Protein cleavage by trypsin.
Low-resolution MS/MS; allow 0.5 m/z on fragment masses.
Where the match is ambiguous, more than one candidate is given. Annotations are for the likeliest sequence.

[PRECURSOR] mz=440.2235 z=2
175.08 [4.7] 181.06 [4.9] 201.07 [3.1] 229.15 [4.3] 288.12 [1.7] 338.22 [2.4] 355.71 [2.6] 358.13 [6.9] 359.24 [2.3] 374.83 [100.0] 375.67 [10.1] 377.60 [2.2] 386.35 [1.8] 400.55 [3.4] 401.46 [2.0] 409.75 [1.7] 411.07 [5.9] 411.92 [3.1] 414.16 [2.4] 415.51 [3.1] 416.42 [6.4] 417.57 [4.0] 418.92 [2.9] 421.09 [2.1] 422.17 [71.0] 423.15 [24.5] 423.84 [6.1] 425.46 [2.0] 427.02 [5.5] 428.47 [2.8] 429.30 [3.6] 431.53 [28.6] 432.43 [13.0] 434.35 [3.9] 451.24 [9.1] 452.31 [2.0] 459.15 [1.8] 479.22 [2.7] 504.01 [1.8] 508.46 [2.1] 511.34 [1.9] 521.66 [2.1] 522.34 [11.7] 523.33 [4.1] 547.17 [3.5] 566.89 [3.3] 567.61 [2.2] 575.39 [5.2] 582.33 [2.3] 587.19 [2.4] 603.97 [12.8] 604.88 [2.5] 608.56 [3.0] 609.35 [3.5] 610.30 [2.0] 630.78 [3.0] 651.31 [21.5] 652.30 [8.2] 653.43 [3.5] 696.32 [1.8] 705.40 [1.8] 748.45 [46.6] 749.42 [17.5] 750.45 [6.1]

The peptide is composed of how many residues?
7 amino acid residues.

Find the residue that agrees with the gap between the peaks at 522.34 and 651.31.
They sit 128.97 apart, and that matches glutamate (E) (residue mass 129.04).

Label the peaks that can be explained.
[(175.08, "y1"), (451.24, "y3"), (522.34, "y4"), (651.31, "y5"), (748.45, "y6"), (374.83, "y6++"), (229.15, "b2"), (358.13, "b3"), (429.30, "b4"), (411.07, "b4-H2O"), (201.07, "a2"), (431.53, "precursor-H2O++"), (359.24, "b3 isotope"), (452.31, "y3 isotope"), (523.33, "y4 isotope"), (652.30, "y5 isotope"), (749.42, "y6 isotope")]

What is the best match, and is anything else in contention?
MPEAYIR
Probability correct: 0.99

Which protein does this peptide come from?
U6 snRNA-associated Sm-like protein LSm4 (LSM4, A8HYN9), residues 56 to 62.

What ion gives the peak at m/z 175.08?
m/z 175.08, ion y1, the last residue (R), charge 1+.

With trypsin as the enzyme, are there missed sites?
None present.

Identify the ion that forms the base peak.
m/z 374.83 is due to y6++, that is, the last 6 residues (PEAYIR), charge 2+.